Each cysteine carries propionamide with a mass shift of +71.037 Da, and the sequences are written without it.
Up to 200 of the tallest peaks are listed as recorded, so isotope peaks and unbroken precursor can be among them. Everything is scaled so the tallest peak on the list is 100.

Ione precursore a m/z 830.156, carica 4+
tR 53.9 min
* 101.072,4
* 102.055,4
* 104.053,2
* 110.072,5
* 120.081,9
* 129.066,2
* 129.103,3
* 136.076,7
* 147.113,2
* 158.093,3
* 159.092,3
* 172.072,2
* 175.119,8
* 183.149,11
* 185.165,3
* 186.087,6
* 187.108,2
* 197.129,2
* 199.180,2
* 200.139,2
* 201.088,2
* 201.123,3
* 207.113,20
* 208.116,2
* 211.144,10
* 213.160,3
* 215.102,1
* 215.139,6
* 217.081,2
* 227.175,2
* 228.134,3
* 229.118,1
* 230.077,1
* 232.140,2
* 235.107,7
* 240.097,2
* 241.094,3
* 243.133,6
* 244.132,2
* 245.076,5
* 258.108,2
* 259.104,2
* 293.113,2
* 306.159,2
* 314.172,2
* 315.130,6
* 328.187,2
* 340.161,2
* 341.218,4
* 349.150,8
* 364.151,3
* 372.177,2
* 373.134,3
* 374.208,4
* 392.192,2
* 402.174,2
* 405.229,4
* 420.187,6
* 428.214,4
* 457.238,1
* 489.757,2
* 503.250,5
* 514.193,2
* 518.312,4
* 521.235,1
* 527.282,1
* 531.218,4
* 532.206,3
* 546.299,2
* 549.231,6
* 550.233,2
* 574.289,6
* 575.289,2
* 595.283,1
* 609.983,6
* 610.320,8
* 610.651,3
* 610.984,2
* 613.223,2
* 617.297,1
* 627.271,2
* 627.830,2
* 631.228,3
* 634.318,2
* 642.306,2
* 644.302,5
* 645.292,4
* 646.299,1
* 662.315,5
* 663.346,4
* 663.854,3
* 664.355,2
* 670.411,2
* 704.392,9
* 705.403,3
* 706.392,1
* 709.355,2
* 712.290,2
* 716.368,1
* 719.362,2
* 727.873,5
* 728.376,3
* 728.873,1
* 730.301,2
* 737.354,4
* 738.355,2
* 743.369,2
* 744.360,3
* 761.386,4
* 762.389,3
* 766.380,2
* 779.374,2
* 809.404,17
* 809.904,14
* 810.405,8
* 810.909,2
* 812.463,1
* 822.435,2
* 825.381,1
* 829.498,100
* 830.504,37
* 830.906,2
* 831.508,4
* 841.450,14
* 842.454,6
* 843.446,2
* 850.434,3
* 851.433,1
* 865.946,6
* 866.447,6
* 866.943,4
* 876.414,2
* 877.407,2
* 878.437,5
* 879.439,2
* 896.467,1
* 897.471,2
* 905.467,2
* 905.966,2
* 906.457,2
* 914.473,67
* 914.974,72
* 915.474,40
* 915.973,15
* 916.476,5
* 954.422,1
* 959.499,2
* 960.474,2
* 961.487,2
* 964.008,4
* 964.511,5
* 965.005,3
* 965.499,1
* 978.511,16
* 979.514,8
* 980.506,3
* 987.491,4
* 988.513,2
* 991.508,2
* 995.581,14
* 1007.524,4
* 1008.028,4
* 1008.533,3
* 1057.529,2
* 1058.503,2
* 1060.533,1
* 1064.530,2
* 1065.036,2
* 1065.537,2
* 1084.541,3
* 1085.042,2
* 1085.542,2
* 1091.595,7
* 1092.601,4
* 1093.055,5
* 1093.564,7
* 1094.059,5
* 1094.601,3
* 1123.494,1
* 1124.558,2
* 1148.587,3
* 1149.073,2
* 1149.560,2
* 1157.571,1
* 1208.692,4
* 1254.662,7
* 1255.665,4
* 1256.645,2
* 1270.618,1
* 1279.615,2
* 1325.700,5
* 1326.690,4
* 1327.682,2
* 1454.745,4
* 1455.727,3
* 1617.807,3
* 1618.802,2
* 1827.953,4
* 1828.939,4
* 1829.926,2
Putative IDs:
1. SFNAELVDEQGNSVPLYEAYLHHWIVMR (confident)
Modifications: none
Elemental formula: C151H221N39O44S
Calculated mass: 3316.5975 Da
Explained intensity: 69%
Bond coverage: 24 of 27
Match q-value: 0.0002
Protein: Stress up-regulated Nod 19 (PIB30_056934, A0ABU6TL44)
Order not fixed by the main ion series: S1-F2, E9-Q10, G11-N12
What each peak is: 914.974 (y14(2+) iso1), 914.473 (y14(2+)), 915.474 (y14(2+) iso2), 207.113 (a2), 809.404 (y12(2+)), 978.511 (y7), 915.973 (y14(2+) iso3), 809.904 (y12(2+) iso1), 841.450 (y6), 183.149 (int(PL-28)), 211.144 (int(PL)), 120.081 (imm(F)), 704.392 (y5), 979.514 (y7 iso1), 610.320 (y14(3+) iso1), 349.150 (b3), 175.119 (y1), 810.405 (y12(2+) iso2), 1091.595 (y8), 235.107 (b2), 1093.564 (y18(2+) iso1), 136.076 (imm(Y)), 1254.662 (y9), 420.187 (b4), 186.087 (int(NA)), 243.133 (int(EL)), 866.447 (y13(2+) iso1), 574.289 (int(LHHW)), 215.139 (int(EL-28)), 609.983 (y14(3+)), 865.946 (y13(2+)), 842.454 (y6 iso1), 315.130 (int(NAE)), 549.231 (b5), 1325.700 (y10), 1093.055 (y18(2+)), 110.072 (imm(H)), 662.315 (b6), 503.250 (int(PLYE)), 245.076 (int(DE)), 964.511 (y15(2+) iso1), 727.873 (y11(2+)), 644.302 (b6-18), 1094.059 (y18(2+) iso2), 1092.601 (y8 iso1), 737.354 (int(PLYEAY)), 1007.524 (y16(2+)), 663.346 (y10(2+)), 518.312 (y4), 761.386 (b7), 1454.745 (y11), 531.218 (b5-18), 645.292 (b6-17), 428.214 (int(NAEL)), 405.229 (y3), 374.208 (int(PLY)), 1008.028 (y16(2+) iso1), 1255.665 (y9 iso1), 1827.953 (y14), 964.008 (y15(2+)), 102.055 (imm(E)), 101.072 (imm(Q)), 866.943 (y13(2+) iso2), 610.651 (y14(3+) iso2), 728.376 (y11(2+) iso1), 241.094 (int(GNS-18)), 532.206 (b5-17), 965.005 (y15(2+) iso2), 744.360 (b7-17), 1617.807 (y12), 373.134 (int(DEQ)), 364.151 (int(YEA)), 159.092 (imm(W)), 185.165 (int(LV-28)), 762.389 (b7 iso1), 1008.533 (y16(2+) iso2), 213.160 (int(LV)), 1084.541 (y18-17(2+)), 158.093 (y1-17), 575.289 (int(LHHW) iso1), 259.104 (int(GNS)), 810.909 (y12(2+) iso3), 738.355 (int(PLYEAY) iso1), 208.116 (a2 iso1), 217.081 (int(DE-28)), 743.369 (b7-18), 1618.802 (y12 iso1), 201.088 (int(AE)), 1085.042 (y18-17(2+) iso1), 546.299 (y8(2+)), 314.172 (int(AEL)), 905.966 (y14-18(2+) iso1), 306.159 (y2), 905.467 (y14-18(2+)), 402.174 (b4-18), 240.097 (int(EQ-18)), 104.053 (imm(M)), 293.113 (int(YE)), 627.830 (y9(2+)), 328.187 (int(LVD)), 634.318 (a6), 392.192 (a4), 258.108 (int(EQ)), 961.487 (y7-17), 550.233 (b5 iso1), 610.984 (y14(3+) iso3), 489.757 (y7(2+)), 876.414 (b8), 197.129 (int(VP)), 187.108 (int(SV)), 172.072 (int(GN)), 1085.542 (y18-17(2+) iso2), 719.362 (y11-17(2+)), 215.102 (int(VD)), 728.873 (y11(2+) iso2), 965.499 (y15(2+) iso3), 646.299 (b6-17 iso1), 1270.618 (y21-17(2+)), 521.235 (a5)

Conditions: The digest was prepared with trypsin. The spectra were recorded on Q Exactive.